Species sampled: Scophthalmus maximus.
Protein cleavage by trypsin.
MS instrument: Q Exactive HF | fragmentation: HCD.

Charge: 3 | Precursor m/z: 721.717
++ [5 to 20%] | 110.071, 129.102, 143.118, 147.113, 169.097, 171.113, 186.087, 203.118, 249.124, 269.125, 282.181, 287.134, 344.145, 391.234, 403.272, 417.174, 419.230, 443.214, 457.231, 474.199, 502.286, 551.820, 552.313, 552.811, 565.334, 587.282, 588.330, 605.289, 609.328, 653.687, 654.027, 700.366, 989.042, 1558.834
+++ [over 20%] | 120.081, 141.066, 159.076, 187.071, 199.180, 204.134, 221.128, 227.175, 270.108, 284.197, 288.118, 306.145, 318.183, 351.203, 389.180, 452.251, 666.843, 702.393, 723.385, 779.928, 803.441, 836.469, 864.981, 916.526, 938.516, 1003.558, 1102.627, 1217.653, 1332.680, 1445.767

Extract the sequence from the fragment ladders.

Precursor m/z 721.717, charge 3+, neutral mass 2162.129 Da.

y ions, from the C-terminus, starting at water plus a proton (19.018):
y1 147.113: +128.095 = K
y2 204.134: +57.021 = G
y3 351.203: +147.069 = F
y4 452.251: +101.048 = T
y5 565.334: +113.083 = L/I
y6 702.393: +137.059 = H
y7 803.441: +101.048 = T
y8 916.526: +113.085 = L/I
y9 1003.558: +87.032 = S
y10 1102.627: +99.069 = V
y11 1217.653: +115.026 = D
y12 1332.680: +115.027 = D
y13 1445.767: +113.087 = L/I
MH+ exceeds the last y ion by 717.37, corresponding to residues not identified by this step

We read the b series from the N-terminus, starting from a proton (1.007):
b ion 187.071: +186.064 = possibly W, or A + D, or E + G (order not shown)
b ion 288.118: +101.047 = T
b ion 605.289: +317.171 = residues not identified by this step

Given the precursor mass, the b ion at 605.289 and the y ion at 1445.767 break bonds that are 113.09 apart: L/I

That gives {186.064}T{317.171}LLDDVSLTHLTFGK; these steps do not settle the rest. Mass does not tell L from I, so L stands for either.

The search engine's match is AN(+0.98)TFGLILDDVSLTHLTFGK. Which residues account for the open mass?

AN(+0.98) accounts for the 186.064 gap (calc. 186.064).
FGL accounts for the 317.171 gap (calc. 317.174).
Peptide mass: 2162.126 Da (calculated).

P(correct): 95%
Peaks accounted for: 110.071 [imm(H)] | 120.081 [imm(F)] | 129.102 [y1-H2O] | 143.118 [internal GL-CO] | 147.113 [y1] | 159.076 [a2] | 171.113 [internal GL] | 187.071 [b2] | 199.180 [internal LI-CO] | 204.134 [y2] | 221.128 [internal TF-CO] | 227.175 [internal LI] | 249.124 [internal TF] | 270.108 [b3-H2O] | 284.197 [internal GLI] | 288.118 [b3] | 306.145 [internal TFG] | 318.183 [internal FGL] | 344.145 [internal LDD] | 351.203 [y3] | 417.174 [b4-H2O] | 419.230 [internal TFGL] | 443.214 [internal LDDV] | 452.251 [y4] | 457.231 [internal ILDD] | 474.199 [b5-H2O] | 502.286 [y9^2] | 551.820 [y10^2] | 565.334 [y5] | 587.282 [b6-H2O] | 605.289 [b6] | 609.328 [y11^2] | 666.843 [y12^2] | 700.366 [b7-H2O] | 702.393 [y6] | 723.385 [y13^2] | 779.928 [y14^2] | 803.441 [y7] | 836.469 [y15^2] | 864.981 [y16^2] | 916.526 [y8] | 938.516 [y17^2] | 989.042 [y18^2] | 1003.558 [y9] | 1102.627 [y10] | 1217.653 [y11] | 1332.680 [y12] | 1445.767 [y13]